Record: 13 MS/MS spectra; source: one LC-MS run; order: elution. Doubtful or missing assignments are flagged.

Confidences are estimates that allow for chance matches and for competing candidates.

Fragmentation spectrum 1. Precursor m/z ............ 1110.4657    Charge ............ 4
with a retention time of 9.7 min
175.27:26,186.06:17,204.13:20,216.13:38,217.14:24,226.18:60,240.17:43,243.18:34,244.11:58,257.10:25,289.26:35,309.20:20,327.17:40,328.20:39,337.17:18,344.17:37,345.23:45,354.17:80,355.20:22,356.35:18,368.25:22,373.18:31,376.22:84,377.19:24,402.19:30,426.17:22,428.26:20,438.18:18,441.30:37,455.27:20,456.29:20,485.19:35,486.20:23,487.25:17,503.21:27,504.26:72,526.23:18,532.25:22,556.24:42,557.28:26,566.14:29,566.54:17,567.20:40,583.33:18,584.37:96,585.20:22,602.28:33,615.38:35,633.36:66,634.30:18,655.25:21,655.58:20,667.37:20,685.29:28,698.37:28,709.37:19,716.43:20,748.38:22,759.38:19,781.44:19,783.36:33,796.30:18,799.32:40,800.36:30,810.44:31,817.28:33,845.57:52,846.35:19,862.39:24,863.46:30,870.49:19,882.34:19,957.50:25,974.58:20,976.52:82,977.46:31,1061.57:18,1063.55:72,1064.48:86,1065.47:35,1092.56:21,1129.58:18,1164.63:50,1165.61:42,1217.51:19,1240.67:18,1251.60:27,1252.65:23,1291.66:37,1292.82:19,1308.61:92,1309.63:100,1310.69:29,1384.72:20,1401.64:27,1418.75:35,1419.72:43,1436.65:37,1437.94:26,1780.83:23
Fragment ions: 175.27 = y1+, 289.26 = y2+, 376.22 = y3+, 377.19 = y3+ isotope, 402.19 = b4+, 503.21 = b5+, 504.26 = y4+, 532.25 = y9++, 584.37 = b6-H2O+, 585.20 = b6-H2O+ isotope, 602.28 = b6+, 633.36 = y5+, 634.30 = y5+ isotope, 698.37 = b7-H2O+, 716.43 = b7+, 748.38 = y6+, 845.57 = b8+, 862.39 = y7+, 957.50 = b9-NH3+, 974.58 = b9+, 976.52 = y8+, 977.46 = y8+ isotope, 1063.55 = y9+, 1164.63 = y10+, 1165.61 = y10+ isotope, 1251.60 = y11+, 1252.65 = y11+ isotope, 1308.61 = y12+, 1401.64 = b13-NH3+, 1436.65 = y13+, 1437.94 = b26++, 1780.83 = y16+
Match: SANETVNEENQSDPQQSQESQQAQSEQQGSTSNNDEQSNR isolated at M+1
Certainty: 0.85
Alternatives: something unlisted 0.15
Protein match: Large proline-rich protein BAG6 (LOC408889, A0A7M7L5F7)

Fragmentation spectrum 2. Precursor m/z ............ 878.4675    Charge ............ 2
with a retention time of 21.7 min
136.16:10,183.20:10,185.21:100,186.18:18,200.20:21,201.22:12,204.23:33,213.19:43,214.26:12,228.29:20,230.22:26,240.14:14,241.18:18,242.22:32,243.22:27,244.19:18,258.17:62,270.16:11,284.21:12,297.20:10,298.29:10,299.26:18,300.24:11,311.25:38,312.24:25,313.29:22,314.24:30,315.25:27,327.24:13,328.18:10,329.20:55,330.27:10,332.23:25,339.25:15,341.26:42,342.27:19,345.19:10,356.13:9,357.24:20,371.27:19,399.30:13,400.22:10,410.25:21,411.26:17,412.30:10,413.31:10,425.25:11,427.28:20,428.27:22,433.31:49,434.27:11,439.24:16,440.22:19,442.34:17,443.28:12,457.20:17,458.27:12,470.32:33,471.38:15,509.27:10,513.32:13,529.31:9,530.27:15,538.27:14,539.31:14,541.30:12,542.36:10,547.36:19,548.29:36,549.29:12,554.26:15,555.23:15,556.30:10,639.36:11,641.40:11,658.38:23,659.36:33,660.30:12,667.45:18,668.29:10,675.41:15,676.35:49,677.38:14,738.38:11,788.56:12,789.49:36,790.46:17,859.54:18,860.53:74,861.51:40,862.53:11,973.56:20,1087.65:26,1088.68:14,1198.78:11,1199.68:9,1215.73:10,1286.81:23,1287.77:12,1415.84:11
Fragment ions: 185.21 = a2+, 204.23 = y2+, 213.19 = b2+, 314.24 = y3-H2O+, 332.23 = y3+, 341.26 = b3+, 433.31 = y4+, 434.27 = y4+ isotope, 442.34 = a4+, 470.32 = b4+, 513.32 = a5+, 530.27 = y5-H2O+, 541.30 = b5+, 548.29 = y5+, 549.29 = y5+ isotope, 641.40 = a6+, 658.38 = y6-H2O+, 659.36 = y6-NH3+, 660.30 = y6-NH3+ isotope, 676.35 = y6+, 677.38 = y6+ isotope, 789.49 = y7+, 790.46 = y7+ isotope, 860.53 = y8+, 861.51 = y8+ isotope, 973.56 = y9+, 1087.65 = y10+, 1088.68 = y10+ isotope, 1215.73 = y11+, 1286.81 = y12+, 1287.77 = y12+ isotope, 1415.84 = y13+
Match: VIQEAQNIAIQN[Deamidated]TQGK
Certainty: 0.80
Alternatives: VIQEAQNIAIQ[Deamidated]NTQGK 0.15
Protein match: Hexamerin 110 (Hex110, A0A7M6UMR7)

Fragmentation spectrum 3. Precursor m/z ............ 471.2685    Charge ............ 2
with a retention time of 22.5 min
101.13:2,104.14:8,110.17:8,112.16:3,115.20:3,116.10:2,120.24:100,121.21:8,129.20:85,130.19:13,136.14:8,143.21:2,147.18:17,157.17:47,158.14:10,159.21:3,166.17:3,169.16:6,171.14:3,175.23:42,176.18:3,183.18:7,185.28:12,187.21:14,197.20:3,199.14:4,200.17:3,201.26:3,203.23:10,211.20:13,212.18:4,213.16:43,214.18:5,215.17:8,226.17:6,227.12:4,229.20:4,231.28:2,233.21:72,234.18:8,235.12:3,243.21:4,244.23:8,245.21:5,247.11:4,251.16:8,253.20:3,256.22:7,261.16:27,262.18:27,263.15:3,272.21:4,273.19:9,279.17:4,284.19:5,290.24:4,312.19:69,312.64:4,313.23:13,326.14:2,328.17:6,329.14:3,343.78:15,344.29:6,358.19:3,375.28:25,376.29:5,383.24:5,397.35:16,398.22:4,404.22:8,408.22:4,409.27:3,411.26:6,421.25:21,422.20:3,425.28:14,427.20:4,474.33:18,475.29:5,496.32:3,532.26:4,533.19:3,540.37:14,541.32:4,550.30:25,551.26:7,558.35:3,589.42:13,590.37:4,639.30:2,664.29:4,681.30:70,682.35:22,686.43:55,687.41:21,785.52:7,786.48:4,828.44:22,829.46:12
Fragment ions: 129.20 = a2+, 147.18 = y1+, 157.17 = b2+, 244.23 = y2-H2O+, 256.22 = b3+, 262.18 = y2+, 343.78 = y6++, 375.28 = y3+, 376.29 = y3+ isotope, 474.33 = y4+, 475.29 = y4+ isotope, 589.42 = y5+, 590.37 = y5+ isotope, 686.43 = y6+, 687.41 = y6+ isotope, 785.52 = y7+, 786.48 = y7+ isotope
Match: GVVPDVIDK
Certainty: 0.99
Mass error: -0.5 ppm
Protein match: Protein D2 isoform X1 (408516, A0A7M7IWK8)

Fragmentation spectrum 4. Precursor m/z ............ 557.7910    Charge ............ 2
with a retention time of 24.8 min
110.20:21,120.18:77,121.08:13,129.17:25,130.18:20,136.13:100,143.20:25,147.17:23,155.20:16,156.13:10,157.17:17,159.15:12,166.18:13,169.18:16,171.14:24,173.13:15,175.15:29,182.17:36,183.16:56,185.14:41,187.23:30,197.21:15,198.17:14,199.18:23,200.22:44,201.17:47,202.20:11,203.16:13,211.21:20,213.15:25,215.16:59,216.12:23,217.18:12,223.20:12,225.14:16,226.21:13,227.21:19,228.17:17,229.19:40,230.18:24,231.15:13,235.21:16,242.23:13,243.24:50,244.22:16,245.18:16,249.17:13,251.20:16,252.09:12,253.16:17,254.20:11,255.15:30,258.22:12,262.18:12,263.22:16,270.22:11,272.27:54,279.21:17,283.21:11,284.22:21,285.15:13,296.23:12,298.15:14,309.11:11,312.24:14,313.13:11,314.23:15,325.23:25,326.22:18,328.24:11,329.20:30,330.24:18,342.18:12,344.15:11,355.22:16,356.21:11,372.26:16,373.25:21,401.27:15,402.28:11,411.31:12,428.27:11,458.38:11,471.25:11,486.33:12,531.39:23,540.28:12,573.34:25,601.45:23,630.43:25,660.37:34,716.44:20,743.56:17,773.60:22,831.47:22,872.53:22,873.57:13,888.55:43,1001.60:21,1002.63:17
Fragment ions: 143.20 = a2+, 157.17 = y1-H2O+, 171.14 = b2+, 175.15 = y1+, 272.27 = y2+, 284.22 = b3+, 401.27 = y3+, 601.45 = y5+ or b6+, 716.44 = y6+, 831.47 = y7+, 1001.60 = y9+
Match: LGLDDSLEPR
Certainty: 0.90
Mass error: +0.8 ppm
Protein match: RuvB-like helicase (726816, A0A7M7GSC8)

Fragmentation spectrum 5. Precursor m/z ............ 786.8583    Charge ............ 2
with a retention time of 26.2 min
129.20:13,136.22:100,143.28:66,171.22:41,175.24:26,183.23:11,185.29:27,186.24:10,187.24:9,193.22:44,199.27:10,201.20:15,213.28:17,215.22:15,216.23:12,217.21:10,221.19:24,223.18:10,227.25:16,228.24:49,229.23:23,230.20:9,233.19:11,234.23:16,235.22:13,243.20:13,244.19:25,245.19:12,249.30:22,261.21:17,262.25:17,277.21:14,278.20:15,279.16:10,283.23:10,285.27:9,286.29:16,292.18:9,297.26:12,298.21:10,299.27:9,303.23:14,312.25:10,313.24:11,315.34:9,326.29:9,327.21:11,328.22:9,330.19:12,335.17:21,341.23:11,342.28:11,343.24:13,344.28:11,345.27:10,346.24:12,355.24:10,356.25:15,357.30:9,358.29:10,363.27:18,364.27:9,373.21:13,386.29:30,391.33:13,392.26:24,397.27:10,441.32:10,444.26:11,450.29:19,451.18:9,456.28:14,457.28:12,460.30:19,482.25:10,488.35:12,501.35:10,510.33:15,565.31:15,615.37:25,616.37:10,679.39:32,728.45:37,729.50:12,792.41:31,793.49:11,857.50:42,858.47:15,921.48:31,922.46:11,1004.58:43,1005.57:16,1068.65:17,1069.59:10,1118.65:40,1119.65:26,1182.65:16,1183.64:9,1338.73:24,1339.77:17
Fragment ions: 136.22 = Y immonium, 143.28 = a2+, 171.22 = b2+, 175.24 = y1+, 228.24 = b3+, 285.27 = y2-H2O+, 286.29 = y2-NH3+, 303.23 = y2+, 363.27 = a4+, 373.21 = b4-H2O+, 391.33 = b4+, 450.29 = y3+, 488.35 = b5-NH3+, 565.31 = y4+, 679.39 = y5+, 792.41 = y6+, 793.49 = y6+ isotope, 921.48 = y7+, 922.46 = y7+ isotope, 1068.65 = y8+, 1069.59 = y8+ isotope, 1182.65 = y9+, 1183.64 = y9+ isotope
Match: AVGYNFELNDM[Oxidation]QR
Certainty: 0.99
Mass error: -1.1 ppm
Protein match: Medium-chain specific acyl-CoA dehydrogenase, mitochondrial (408567, A0A7M7R2U7)

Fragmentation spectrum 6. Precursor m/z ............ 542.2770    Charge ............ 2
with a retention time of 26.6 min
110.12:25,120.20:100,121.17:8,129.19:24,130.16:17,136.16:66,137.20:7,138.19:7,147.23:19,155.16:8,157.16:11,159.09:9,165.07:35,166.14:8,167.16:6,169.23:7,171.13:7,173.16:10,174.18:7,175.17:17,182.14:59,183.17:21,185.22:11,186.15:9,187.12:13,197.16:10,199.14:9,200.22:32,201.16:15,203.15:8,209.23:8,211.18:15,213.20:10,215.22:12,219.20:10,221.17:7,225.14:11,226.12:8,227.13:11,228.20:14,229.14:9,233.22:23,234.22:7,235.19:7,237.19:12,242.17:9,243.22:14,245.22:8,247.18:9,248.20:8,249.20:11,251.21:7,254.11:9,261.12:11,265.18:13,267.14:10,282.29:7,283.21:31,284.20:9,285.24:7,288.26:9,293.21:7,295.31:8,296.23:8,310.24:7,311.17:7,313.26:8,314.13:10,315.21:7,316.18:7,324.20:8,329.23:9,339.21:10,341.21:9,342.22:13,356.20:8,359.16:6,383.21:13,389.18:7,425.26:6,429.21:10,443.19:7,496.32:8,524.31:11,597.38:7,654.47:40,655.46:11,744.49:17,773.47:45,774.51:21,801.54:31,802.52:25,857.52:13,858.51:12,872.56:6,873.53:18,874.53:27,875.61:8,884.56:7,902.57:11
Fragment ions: 120.20 = F immonium, 129.19 = a1+, 136.16 = Y immonium, 182.14 = y1+, 237.19 = b2-NH3+, 254.11 = b2+, 265.18 = y2-H2O+, 283.21 = y2+, 383.21 = b3+, 496.32 = b4+, 597.38 = b5+, 654.47 = b6+, 655.46 = b6+ isotope, 801.54 = b7+, 884.56 = b8-H2O+, 902.57 = b8+
Match: RPEITGFTY
Certainty: 0.99
Mass error: -0.2 ppm
Protein match: Calnexin isoform X1 (552528, A0A7M7GL57)

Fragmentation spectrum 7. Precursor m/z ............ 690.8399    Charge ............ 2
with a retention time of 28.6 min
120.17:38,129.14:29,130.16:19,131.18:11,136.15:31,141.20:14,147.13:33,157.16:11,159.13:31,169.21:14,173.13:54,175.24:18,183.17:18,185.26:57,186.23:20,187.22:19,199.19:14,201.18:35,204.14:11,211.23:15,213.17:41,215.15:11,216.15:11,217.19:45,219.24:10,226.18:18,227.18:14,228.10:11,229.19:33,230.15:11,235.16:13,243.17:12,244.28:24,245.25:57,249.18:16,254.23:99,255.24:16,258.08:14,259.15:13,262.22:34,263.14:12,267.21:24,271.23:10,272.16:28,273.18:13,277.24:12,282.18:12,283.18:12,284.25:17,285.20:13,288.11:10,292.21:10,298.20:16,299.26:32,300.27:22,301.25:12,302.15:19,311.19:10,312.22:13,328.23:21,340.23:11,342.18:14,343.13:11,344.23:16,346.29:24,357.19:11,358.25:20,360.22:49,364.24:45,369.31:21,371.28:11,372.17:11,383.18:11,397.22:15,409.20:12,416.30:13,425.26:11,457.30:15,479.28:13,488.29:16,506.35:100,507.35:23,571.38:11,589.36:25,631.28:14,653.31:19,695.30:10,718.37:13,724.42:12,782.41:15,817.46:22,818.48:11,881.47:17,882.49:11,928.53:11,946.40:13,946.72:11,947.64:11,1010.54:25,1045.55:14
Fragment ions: 120.17 = F immonium, 129.14 = y1-H2O+, 141.20 = b2-H2O+, 147.13 = y1+, 159.13 = b2+, 244.28 = a3+ or y2-H2O+, 254.23 = b3-H2O+, 262.22 = y2+, 272.16 = b3+, 371.28 = b4+, 409.20 = y3+, 488.29 = y4-H2O+, 506.35 = y4+, 507.35 = y4+ isotope, 653.31 = y5+, 782.41 = y6+, 881.47 = y7+, 882.49 = y7+ isotope, 1010.54 = y8+
Match: GTIVEVEM[Oxidation]PFDK
Certainty: 0.99
Mass error: +0.7 ppm
Protein match: RNA-binding protein squid isoform X1 (LOC408936, A0A7M7R4Y7)

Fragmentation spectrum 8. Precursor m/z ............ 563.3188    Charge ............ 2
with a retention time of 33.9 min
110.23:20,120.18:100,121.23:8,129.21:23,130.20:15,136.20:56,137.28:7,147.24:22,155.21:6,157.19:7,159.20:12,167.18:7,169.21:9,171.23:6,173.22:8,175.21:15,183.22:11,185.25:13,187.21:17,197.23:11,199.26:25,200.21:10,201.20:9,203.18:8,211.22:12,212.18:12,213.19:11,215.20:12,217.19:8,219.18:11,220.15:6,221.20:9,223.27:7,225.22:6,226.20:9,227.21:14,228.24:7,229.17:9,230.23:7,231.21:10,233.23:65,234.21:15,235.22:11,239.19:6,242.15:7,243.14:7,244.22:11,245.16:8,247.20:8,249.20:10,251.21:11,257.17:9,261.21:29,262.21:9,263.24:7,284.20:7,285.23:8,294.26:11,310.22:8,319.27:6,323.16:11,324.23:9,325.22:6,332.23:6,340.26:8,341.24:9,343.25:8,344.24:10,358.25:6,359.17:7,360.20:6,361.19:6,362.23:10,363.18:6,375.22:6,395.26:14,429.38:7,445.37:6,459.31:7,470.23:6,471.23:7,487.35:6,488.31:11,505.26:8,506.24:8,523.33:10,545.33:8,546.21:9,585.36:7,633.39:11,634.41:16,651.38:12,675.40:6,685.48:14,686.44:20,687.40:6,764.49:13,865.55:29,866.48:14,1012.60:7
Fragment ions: 120.18 = F immonium, 129.21 = y1-H2O+, 147.24 = y1+, 233.23 = a2+, 243.14 = b2-H2O+, 261.21 = b2+, 294.26 = y2+, 344.24 = b3-H2O+, 362.23 = b3+, 395.26 = y3+, 523.33 = y4+, 585.36 = b5-H2O+, 633.39 = y5-H2O+, 634.41 = y5-NH3+, 651.38 = y5+, 764.49 = y6+, 865.55 = y7+, 866.48 = y7+ isotope, 1012.60 = y8+
Match: LFTLQQTFK
Certainty: 0.99
Mass error: +0.0 ppm
Protein match: ER membrane protein complex subunit 4 (412349, A0A7M7R7J8)

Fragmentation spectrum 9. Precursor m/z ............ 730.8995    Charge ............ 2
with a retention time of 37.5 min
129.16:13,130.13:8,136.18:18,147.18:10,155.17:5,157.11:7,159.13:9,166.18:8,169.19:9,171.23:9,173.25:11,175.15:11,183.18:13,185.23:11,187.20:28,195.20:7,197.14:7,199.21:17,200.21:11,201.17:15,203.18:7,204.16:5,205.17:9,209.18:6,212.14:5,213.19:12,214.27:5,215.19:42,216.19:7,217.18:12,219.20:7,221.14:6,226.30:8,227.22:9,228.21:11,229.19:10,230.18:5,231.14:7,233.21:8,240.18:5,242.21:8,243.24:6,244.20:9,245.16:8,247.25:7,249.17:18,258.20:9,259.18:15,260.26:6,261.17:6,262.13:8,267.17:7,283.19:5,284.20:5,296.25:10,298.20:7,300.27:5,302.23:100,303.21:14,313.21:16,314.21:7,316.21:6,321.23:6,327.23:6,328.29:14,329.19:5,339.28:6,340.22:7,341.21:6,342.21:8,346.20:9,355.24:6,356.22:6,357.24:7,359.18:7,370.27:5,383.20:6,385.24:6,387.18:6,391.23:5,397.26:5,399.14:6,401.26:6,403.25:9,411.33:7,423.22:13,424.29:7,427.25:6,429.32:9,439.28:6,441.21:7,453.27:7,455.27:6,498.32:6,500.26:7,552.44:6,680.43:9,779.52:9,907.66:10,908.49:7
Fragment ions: 166.18 = y1+, 209.18 = b2-NH3+, 226.30 = b2+, 313.21 = y2+, 321.23 = b3-H2O+, 339.28 = b3+, 423.22 = y3-H2O+, 441.21 = y3+, 453.27 = b4+, 680.43 = b6+, 779.52 = b7+, 907.66 = b8+, 908.49 = b8+ isotope
Match: KPINNLVQIQM[Oxidation]F
Certainty: 0.90
Mass error: -0.9 ppm
Protein match: Elongation factor Tu (408328, A0A7M7R6B3)

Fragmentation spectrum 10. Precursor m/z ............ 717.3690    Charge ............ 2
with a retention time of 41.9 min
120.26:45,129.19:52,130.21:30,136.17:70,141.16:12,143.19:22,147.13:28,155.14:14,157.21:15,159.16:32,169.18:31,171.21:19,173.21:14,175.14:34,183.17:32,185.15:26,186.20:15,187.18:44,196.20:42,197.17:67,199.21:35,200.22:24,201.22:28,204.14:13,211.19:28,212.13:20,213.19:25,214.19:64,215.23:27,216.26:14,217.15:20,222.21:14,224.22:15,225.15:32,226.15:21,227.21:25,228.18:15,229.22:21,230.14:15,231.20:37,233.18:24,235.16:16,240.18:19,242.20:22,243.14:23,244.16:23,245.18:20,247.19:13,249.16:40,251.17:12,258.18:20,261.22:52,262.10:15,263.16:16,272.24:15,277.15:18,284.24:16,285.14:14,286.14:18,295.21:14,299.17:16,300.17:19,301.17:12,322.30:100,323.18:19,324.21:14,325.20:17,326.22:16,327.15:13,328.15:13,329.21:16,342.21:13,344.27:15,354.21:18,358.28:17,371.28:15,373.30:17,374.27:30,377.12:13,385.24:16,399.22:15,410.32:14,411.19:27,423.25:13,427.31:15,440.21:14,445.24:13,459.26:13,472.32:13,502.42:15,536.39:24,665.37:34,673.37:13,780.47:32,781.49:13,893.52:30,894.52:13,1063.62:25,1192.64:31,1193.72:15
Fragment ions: 120.26 = F immonium, 157.21 = y1-H2O+, 175.14 = y1+, 214.19 = a2+, 224.22 = b2-H2O+, 225.15 = b2-NH3+, 242.20 = b2+, 322.30 = y2+, 354.21 = b3-NH3+, 371.28 = b3+, 410.32 = b4-H2O+, 411.19 = b4-NH3+, 536.39 = y4+, 665.37 = y5+, 780.47 = y6+, 781.49 = y6+ isotope, 893.52 = y7+, 894.52 = y7+ isotope, 1063.62 = y9+, 1192.64 = y10+, 1193.72 = y10+ isotope
Match: QIEGLIDEVDFR
Certainty: 0.99
Mass error: +2.5 ppm
Protein match: Hypoxia up-regulated protein 1 (LOC551763, A0A7M7R7W3)

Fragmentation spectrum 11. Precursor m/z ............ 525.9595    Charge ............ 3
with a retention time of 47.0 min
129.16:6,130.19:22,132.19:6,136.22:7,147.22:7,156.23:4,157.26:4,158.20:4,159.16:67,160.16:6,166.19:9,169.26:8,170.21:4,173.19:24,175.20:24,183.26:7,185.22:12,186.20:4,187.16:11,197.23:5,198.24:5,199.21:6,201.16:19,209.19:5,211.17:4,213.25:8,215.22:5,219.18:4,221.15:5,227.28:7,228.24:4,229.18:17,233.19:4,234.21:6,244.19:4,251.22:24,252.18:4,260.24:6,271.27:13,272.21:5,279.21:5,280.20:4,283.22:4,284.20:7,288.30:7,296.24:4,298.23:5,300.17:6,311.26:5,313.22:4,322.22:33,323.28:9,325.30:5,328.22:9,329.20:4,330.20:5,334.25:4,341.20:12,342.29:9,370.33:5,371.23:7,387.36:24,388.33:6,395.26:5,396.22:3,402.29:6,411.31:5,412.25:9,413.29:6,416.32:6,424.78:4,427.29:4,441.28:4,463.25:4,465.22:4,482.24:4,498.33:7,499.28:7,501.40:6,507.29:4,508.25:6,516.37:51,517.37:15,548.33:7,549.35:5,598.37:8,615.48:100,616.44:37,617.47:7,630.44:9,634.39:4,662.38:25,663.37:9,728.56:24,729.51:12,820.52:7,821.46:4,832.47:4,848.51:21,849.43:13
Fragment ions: 159.16 = W immonium, 175.20 = y1+, 233.19 = b2-H2O+, 251.22 = b2+, 271.27 = y2-NH3+, 288.30 = y2+, 322.22 = b3+, 387.36 = y3+, 388.33 = y3+ isotope, 498.33 = y4-H2O+, 516.37 = y4+, 517.37 = y4+ isotope, 548.33 = b5+, 615.48 = y5+, 616.44 = y5+ isotope, 662.38 = b6+, 728.56 = y6+, 729.51 = y6+ isotope, 848.51 = b7+, 849.43 = b7+ isotope
Match: IHAPENWLVEVIR
Certainty: 0.99
Mass error: -0.2 ppm
Protein match: UDP-glucose:glycoprotein glucosyltransferase isoform X1 (LOC412198, A0A7M7ISX2)

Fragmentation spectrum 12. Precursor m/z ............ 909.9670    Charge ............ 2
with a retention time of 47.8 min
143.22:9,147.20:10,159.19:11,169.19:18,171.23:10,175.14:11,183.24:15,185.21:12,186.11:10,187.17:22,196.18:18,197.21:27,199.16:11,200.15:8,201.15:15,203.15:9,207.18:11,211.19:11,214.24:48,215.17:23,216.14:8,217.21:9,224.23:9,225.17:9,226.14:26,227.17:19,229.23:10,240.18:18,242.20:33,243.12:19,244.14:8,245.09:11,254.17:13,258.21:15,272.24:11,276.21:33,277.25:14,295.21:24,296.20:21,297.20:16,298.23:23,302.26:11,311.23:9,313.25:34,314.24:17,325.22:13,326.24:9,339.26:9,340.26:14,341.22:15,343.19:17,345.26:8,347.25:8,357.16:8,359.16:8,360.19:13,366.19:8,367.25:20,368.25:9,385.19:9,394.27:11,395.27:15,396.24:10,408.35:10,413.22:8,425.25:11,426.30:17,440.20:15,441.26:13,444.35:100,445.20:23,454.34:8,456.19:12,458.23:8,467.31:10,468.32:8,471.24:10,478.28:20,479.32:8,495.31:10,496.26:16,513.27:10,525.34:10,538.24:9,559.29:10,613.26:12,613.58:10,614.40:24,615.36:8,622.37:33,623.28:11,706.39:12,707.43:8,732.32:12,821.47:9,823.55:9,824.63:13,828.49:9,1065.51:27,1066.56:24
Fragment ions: 147.20 = y1+, 214.24 = a2+, 224.23 = b2-H2O+, 242.20 = b2+, 258.21 = y2-H2O+, 276.21 = y2+, 295.21 = b3-H2O+, 313.25 = b3+, 347.25 = y3+, 394.27 = b4-H2O+, 395.27 = b4-NH3+, 426.30 = y4-H2O+, 444.35 = y4+, 445.20 = y4+ isotope, 495.31 = b5-H2O+, 496.26 = b5-NH3+, 513.27 = b5+, 559.29 = y5+, 706.39 = y6+, 821.47 = y7+, 1065.51 = y9+
Match: QIAVTLQPFDFDPAEK
Certainty: 0.99
Mass error: -0.3 ppm
Protein match: Vesicle-associated membrane protein-associated protein B (409934, A0A7M7R435)

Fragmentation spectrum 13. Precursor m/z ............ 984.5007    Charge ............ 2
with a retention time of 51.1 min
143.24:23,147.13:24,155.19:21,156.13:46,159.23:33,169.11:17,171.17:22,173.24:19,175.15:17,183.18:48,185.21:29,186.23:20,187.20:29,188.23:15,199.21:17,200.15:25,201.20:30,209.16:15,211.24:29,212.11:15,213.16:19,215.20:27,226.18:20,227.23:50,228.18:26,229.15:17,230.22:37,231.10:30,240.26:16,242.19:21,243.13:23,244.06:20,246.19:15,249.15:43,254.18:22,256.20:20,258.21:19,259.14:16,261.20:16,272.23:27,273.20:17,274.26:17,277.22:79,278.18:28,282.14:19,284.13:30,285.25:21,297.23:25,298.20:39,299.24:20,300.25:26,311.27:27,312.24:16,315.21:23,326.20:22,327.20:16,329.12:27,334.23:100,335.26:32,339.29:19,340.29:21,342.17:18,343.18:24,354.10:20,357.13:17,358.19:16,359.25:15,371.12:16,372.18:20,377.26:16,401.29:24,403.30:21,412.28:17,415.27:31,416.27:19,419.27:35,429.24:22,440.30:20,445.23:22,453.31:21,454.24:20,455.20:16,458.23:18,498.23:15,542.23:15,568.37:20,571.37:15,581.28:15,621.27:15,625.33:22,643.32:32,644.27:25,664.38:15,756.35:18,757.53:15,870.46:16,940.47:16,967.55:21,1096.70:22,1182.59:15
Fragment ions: 156.13 = y1+, 159.23 = W immonium, 209.16 = y2-H2O+, 227.23 = y2+, 249.15 = a2+, 277.22 = b2+, 334.23 = b3+, 340.29 = y3+, 419.27 = a4+, 429.24 = b4-H2O+, 453.31 = y4+, 568.37 = y5+, 1182.59 = y10+
Match: FEGLEPLSPWMLDLLAH
Certainty: 0.75
Alternatives: something unlisted 0.25

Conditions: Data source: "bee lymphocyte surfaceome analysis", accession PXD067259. organism=Apis mellifera. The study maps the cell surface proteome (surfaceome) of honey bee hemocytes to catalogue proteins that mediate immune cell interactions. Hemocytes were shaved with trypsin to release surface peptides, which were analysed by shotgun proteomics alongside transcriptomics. Sample details: material: hemocytes; extract: cell-surface tryptic shaving peptides. Enzymatic digestion was performed using trypsin. The measurements used Orbitrap Exploris 240 as the mass spectrometer and HCD for fragmentation. Fragment tolerance: 0.5 m/z.